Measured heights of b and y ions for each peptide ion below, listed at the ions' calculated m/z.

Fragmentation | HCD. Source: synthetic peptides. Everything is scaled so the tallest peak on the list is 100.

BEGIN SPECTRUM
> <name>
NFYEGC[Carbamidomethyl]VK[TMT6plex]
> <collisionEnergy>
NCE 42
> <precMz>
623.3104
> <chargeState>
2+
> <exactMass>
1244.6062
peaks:
376.276=100 (y1)
692.396=59 (y4)
475.344=42 (y2)
262.119=29 (b2)
821.439=24 (y5)
425.182=22 (b3)
635.375=18 (y3)
984.502=10 (y6)
END SPECTRUM

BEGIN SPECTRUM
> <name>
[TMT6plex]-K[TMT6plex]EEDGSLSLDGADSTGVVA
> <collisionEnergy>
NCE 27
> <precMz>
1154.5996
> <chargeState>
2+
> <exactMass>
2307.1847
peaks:
1060.542=100 (b17^2)
1110.076=70 (b18^2)
1011.007=54 (b16^2)
888.457=53 (b13^2)
766.914=49 (b10^2)
960.540=21 (b4)
982.497=19 (b15^2)
931.973=15 (b14^2)
830.943=10 (b12^2)
1532.821=7 (b10)
1217.678=6 (b7)
709.401=4 (b9^2)
776.378=4 (y9)
795.425=4 (b11^2)
1417.794=4 (b9)
189.123=3 (y2)
845.513=3 (b3)
1304.710=3 (b8)
587.428=2 (b1)
716.471=2 (b2)
1104.594=2 (b6)
1348.659=2 (y15)
446.261=1 (y5)
533.293=1 (y6)
891.405=1 (y10)
1004.490=1 (y11)
1017.562=1 (b5)
1091.521=1 (y12)
1660.879=1 (b12)
1775.906=1 (b13)
END SPECTRUM

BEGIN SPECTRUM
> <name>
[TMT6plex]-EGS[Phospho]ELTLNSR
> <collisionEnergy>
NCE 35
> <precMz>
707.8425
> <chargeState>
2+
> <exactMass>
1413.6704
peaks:
175.119=100 (y1)
359.213=85 (b1)
703.410=56 (y6)
590.326=46 (y5)
262.151=43 (y2)
416.234=42 (b2)
832.452=41 (y7)
489.278=37 (y4)
376.194=34 (y3)
825.359=11 (b5)
712.275=7 (b4)
1153.534=4 (b8)
1240.566=3 (b9)
END SPECTRUM

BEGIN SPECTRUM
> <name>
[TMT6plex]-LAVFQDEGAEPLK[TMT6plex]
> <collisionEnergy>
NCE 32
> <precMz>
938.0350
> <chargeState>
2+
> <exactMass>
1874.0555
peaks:
586.413=100 (y3)
513.360=57 (b3)
414.291=50 (b2)
376.276=44 (y1)
343.254=35 (b1)
903.514=27 (b6)
660.428=21 (b4)
843.514=16 (y6)
972.556=16 (y7)
715.455=13 (y4)
788.487=12 (b5)
1289.657=12 (b10)
1032.556=8 (b7)
1087.583=8 (y8)
1160.615=7 (b9)
1362.710=6 (y10)
786.492=4 (y5)
1089.578=4 (b8)
1215.642=4 (y9)
489.360=3 (y2)
1461.779=1 (y11)
1532.816=1 (y12)
END SPECTRUM

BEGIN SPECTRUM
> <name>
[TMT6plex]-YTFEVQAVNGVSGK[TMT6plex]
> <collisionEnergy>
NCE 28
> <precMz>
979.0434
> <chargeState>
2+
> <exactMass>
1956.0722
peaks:
770.392=100 (b4)
790.462=94 (y6)
520.329=91 (y3)
869.461=86 (b5)
960.568=80 (y8)
997.519=71 (b6)
1088.626=67 (y9)
393.234=65 (b1)
889.530=61 (y7)
1167.625=60 (b8)
1068.556=58 (b7)
676.419=50 (y5)
494.281=48 (b2)
1187.695=48 (y10)
433.297=40 (y2)
641.350=29 (b3)
1281.668=24 (b9)
1437.758=24 (b11)
376.276=22 (y1)
1316.737=20 (y11)
1564.853=19 (y13)
1463.806=16 (y12)
619.398=12 (y4)
1338.689=8 (b10)
1524.790=7 (b12)
END SPECTRUM

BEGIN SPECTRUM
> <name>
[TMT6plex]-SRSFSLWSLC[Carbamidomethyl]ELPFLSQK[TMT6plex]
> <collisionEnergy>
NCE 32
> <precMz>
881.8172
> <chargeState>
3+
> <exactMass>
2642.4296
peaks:
791.898=100 (b11^2)
948.572=94 (y6)
848.440=73 (b12^2)
591.366=42 (y3)
474.789=27 (y6^2)
704.450=22 (y4)
727.377=21 (b10^2)
590.819=16 (b8^2)
376.276=15 (y1)
504.334=14 (y2)
851.519=14 (y5)
647.361=9 (b9^2)
531.331=7 (y7^2)
547.303=7 (b7^2)
970.501=7 (b14^2)
1061.656=6 (y7)
896.966=5 (b13^2)
1190.698=4 (y8)
454.264=3 (b6^2)
907.520=3 (b6)
1093.599=3 (b7)
1180.631=3 (b8)
1582.789=3 (b11)
END SPECTRUM

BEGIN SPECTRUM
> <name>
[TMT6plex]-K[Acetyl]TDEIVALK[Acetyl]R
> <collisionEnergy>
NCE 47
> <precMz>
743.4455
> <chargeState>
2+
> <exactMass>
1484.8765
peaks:
745.393=100 (b4)
175.119=79 (y1)
616.350=64 (b3)
858.477=46 (b5)
400.276=41 (b1)
870.541=24 (y7)
957.545=16 (b6)
345.224=13 (y2)
529.346=13 (y4)
741.498=12 (y6)
501.323=10 (b2)
628.414=8 (y5)
458.309=7 (y3)
1028.583=7 (b7)
1086.615=7 (y9)
985.568=4 (y8)
END SPECTRUM

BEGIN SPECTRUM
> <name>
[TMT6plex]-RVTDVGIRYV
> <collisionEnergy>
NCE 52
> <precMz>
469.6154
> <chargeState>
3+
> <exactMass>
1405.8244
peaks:
351.211=100 (b4^2)
193.639=29 (b1^2)
607.356=25 (y5)
429.256=20 (b6^2)
701.414=16 (b4)
281.150=10 (y2)
386.271=8 (b1)
706.425=8 (y6)
857.504=7 (b6)
293.697=6 (b3^2)
400.745=6 (b5^2)
437.251=6 (y3)
118.086=4 (y1)
485.798=3 (b7^2)
550.335=3 (y4)
586.387=3 (b3)
800.483=2 (b5)
922.499=2 (y8)
243.174=1 (b2^2)
821.452=1 (y7)
END SPECTRUM

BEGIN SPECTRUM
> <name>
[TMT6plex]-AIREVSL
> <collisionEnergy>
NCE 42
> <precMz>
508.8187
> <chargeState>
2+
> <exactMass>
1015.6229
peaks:
350.221=100 (b4^2)
219.134=95 (y2)
414.291=93 (b2)
301.207=86 (b1)
132.102=57 (y1)
443.271=50 (b6^2)
399.755=36 (b5^2)
603.346=21 (y5)
716.430=14 (y6)
699.435=7 (b4)
570.393=2 (b3)
END SPECTRUM

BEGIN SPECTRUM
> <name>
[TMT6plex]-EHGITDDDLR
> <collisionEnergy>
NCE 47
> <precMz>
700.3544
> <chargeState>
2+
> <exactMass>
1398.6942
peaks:
288.203=100 (y2)
175.119=48 (y1)
359.213=27 (b1)
553.293=24 (b3)
496.272=11 (b2)
403.230=10 (y3)
518.257=7 (y4)
666.377=4 (b4)
904.437=4 (y8)
734.332=2 (y6)
882.452=2 (b6)
997.479=2 (b7)
1041.496=2 (y9)
1112.506=2 (b8)
633.284=1 (y5)
END SPECTRUM